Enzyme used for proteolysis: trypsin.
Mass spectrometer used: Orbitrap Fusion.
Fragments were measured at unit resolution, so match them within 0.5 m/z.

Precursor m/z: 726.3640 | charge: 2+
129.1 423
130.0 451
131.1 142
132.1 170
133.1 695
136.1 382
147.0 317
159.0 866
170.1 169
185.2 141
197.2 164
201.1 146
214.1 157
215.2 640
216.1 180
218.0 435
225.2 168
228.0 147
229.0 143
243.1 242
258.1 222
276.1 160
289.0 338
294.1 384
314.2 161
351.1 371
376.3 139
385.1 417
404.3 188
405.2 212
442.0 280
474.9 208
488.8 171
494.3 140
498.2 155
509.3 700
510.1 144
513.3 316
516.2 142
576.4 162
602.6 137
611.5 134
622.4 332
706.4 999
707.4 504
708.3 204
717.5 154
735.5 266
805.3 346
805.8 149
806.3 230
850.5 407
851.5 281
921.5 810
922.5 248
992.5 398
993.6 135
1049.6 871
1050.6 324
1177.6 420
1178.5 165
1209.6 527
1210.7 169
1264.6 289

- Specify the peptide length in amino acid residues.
  Peptide length = 13 residues.

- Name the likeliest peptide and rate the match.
  ELC[Carbamidomethyl]GAADLISQFK - 0.99

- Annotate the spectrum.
  147.0 = y1; 294.1 = y2; 509.3 = y4; 622.4 = y5; 735.5 = y6; 850.5 = y7; 921.5 = y8; 992.5 = y9; 1049.6 = y10; 1209.6 = y11; 243.1 = b2; 129.1 = y1-H2O; 276.1 = y2-H2O; 404.3 = y3-H2O; 405.2 = y3-NH3; 225.2 = b2-H2O; 385.1 = b3-H2O; 513.3 = b5-H2O; 215.2 = a2; 717.5 = prec-H2O^2+; 510.1 = y4 isotope; 851.5 = y7 isotope; 922.5 = y8 isotope; 993.6 = y9 isotope; 1050.6 = y10 isotope; 1210.7 = y11 isotope

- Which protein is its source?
  Mediator of RNA polymerase II transcription subunit 19a (MED19A, Q9FMP0), residues 13 to 25 (not unique: other genes encoding it, 1).

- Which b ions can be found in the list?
  b2.

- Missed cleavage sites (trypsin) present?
  It has none.